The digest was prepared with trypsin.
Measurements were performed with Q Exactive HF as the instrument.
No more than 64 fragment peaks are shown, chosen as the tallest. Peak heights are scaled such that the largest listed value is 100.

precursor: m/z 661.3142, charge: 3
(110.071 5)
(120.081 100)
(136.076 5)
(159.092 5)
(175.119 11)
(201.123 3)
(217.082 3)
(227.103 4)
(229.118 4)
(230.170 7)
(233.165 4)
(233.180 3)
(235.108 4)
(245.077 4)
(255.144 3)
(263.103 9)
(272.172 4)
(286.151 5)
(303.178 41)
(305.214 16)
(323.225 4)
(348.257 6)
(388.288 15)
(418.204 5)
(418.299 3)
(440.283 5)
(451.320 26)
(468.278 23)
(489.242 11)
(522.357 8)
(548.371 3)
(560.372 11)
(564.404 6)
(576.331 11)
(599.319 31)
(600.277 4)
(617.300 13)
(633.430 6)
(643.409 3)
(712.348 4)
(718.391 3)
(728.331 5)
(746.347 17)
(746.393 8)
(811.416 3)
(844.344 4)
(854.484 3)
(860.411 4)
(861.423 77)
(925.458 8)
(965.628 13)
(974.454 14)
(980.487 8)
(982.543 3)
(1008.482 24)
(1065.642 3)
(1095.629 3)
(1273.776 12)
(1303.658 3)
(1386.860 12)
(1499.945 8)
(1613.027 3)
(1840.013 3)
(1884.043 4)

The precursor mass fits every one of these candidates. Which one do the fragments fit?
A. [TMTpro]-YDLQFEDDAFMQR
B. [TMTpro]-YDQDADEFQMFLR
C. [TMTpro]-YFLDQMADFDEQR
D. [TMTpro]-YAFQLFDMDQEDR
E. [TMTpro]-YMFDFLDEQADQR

The answer is E, [TMTpro]-YMFDFLDEQADQR. b and y ions matched in the spectrum: 3 for A, 2 for B, 3 for C, 2 for D and 11 for E.

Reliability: 0.99
Peak labels:
175.119 → y1
303.178 → y2
418.204 → y3
489.242 → y4
617.300 → y5
746.347 → y6
974.454 → y8
468.278 → b1
599.319 → b2
746.393 → b3
1008.482 → b5
286.151 → y2-NH3
600.277 → y5-NH3
728.331 → y6-H2O
844.344 → y7-NH3
440.283 → a1
718.391 → a3
980.487 → a5
201.123 → internal LD-CO
217.082 → internal DE-CO
229.118 → internal LD
235.108 → internal FD-CO
245.077 → internal DE
263.103 → internal FD
120.081 → Imm-F
136.076 → Imm-Y
305.214 → tag ion